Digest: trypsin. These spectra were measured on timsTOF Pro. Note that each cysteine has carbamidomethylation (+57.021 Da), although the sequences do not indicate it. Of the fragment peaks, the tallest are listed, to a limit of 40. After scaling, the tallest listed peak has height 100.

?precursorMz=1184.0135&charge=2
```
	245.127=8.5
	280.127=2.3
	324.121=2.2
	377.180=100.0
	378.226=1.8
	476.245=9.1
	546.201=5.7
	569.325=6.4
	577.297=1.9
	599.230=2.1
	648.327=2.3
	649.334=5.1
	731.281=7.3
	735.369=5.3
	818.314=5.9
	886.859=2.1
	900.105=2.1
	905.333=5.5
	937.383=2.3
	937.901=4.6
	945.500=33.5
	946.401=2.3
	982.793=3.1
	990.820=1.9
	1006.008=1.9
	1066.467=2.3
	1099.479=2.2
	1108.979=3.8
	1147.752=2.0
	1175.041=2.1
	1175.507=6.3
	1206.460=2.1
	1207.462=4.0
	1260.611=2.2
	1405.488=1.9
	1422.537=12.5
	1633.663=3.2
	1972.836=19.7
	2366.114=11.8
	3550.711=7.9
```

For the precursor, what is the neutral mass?
First m/z − 1.00728, then × 2: 2366.012 Da.

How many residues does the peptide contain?
22 residues.

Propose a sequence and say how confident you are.
1) DSLDDGQSSDWSEPISATVPFN: very strong

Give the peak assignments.
* 245.127 = internal-PF
* 280.127 = y2
* 377.180 = y3
* 476.245 = y4
* 546.201 = b5
* 569.325 = internal-PISATV
* 577.297 = y5
* 648.327 = y6
* 731.281 = b7
* 735.369 = y7
* 818.314 = b8
* 905.333 = b9
* 945.500 = y9
* 1175.507 = precursor-NH3 2+
* 1206.460 = b11
* 1405.488 = b13-NH3
* 1422.537 = b13
* 1972.836 = b19-H2O

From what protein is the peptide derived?
Interleukin-27 subunit beta-like (ebi3, A0A8C1VCE2, Cyprinus carpio), residues 293 to 314.

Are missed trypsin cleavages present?
It has none.

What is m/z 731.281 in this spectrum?
For m/z 731.281, the assignment is b7: the first 7 residues (DSLDDGQ), charge 1+.

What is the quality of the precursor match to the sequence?
Taking 1184.0166 as the calculated m/z, the error equals -2.6 ppm.